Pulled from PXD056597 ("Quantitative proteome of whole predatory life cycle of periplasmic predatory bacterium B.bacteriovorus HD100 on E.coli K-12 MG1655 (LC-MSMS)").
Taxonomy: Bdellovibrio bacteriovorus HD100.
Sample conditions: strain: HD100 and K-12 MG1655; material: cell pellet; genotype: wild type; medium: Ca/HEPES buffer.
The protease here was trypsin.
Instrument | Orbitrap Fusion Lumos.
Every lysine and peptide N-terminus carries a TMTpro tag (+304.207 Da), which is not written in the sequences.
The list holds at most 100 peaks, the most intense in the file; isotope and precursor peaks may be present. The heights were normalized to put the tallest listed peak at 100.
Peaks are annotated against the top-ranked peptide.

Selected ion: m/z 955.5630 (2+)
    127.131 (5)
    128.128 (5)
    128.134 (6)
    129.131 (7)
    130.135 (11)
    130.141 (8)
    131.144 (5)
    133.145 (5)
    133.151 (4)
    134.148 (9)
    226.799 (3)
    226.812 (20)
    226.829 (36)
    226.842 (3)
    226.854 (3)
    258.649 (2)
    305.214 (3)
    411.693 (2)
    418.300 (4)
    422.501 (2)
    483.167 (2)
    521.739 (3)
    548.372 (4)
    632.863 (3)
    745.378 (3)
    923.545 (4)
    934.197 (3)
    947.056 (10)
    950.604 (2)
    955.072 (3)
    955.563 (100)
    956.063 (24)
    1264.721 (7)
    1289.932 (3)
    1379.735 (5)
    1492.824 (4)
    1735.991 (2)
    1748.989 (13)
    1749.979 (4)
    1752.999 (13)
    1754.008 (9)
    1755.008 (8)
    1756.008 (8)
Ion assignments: 950.604 is y(5) | 1264.721 is y(8) +ANE | 632.863 is y(8)++ | 1379.735 is y(9) +D | 1492.824 is y(10) +I | 418.300 is b(1) +L | 1735.991 is b(10) | 947.056 is p-NH3++ | 955.563 is p++ | 305.214 is intact tag | 127.131 is tag reporter | 128.128 is tag reporter | 128.134 is tag reporter | 129.131 is tag reporter | 130.135 is tag reporter | 130.141 is tag reporter | 131.144 is tag reporter | 133.145 is tag reporter | 133.151 is tag reporter | 134.148 is tag reporter | 956.063 is p++ isotope
Rank 1: LIDANEKELTR
Estimated confidence: 99%
PTMs: only the fixed ones; Bonds covered: 5 of 10; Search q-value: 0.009; Protein: RNA polymerase sigma factor SigA (rpoD, Q6MR57); Position in protein: 304-314